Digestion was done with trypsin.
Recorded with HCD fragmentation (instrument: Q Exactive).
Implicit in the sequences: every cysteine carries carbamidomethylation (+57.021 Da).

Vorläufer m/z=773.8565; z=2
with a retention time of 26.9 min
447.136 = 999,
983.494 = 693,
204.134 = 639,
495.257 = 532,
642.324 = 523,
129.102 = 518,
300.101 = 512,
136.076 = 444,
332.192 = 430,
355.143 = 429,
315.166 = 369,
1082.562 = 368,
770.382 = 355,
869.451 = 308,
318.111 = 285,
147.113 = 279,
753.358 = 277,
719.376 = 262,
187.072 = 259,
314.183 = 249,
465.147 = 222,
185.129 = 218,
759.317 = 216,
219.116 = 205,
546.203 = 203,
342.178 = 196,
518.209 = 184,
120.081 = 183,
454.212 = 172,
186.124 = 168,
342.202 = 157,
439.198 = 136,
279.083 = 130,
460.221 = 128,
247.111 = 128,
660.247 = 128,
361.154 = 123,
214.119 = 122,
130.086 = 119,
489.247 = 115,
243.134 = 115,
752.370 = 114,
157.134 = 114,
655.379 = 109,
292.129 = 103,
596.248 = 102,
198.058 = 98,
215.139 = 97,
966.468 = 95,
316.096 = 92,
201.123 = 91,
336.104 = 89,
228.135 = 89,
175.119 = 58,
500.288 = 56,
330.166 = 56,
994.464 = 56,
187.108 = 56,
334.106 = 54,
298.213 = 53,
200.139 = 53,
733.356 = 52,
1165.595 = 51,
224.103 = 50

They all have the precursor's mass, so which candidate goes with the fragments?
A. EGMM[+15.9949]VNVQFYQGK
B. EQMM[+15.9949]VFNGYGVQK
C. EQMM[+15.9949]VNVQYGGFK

A, EGMM[+15.9949]VNVQFYQGK.

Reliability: highly likely, 95%
Fragment ions: 147.113: y1+, 204.134: y2+, 332.192: y3+, 495.257: y4+, 642.324: y5+, 770.382: y6+, 869.451: y7+, 983.494: y8+, 1082.562: y9+, 187.072: b2+, 318.111: b3+, 465.147: b4+, 129.102: y1-H2O+, 130.086: y1-NH3+, 186.124: y2-H2O+, 187.108: y2-NH3+, 314.183: y3-H2O+, 315.166: y3-NH3+, 753.358: y6-NH3+, 966.468: y8-NH3+, 1165.595: y10-CH4SO+, 300.101: b3-H2O+, 447.136: b4-H2O+, 546.203: b5-H2O+, 660.247: b6-H2O+, 759.317: b7-H2O+, 200.139: int(VQ-CO), 214.119: int(VN), 219.116: int(M[+15.9949]V-CO), 228.135: int(VQ), 247.111: int(M[+15.9949]V), 279.083: int(MM[+15.9949]), 292.129: int(YQ), 336.104: int(GMM[+15.9949]), 342.178: int(NVQ), 361.154: int(M[+15.9949]VN), 439.198: int(QFY), 460.221: int(M[+15.9949]VNV), 489.247: int(NVQF), 120.081: immonium F, 136.076: immonium Y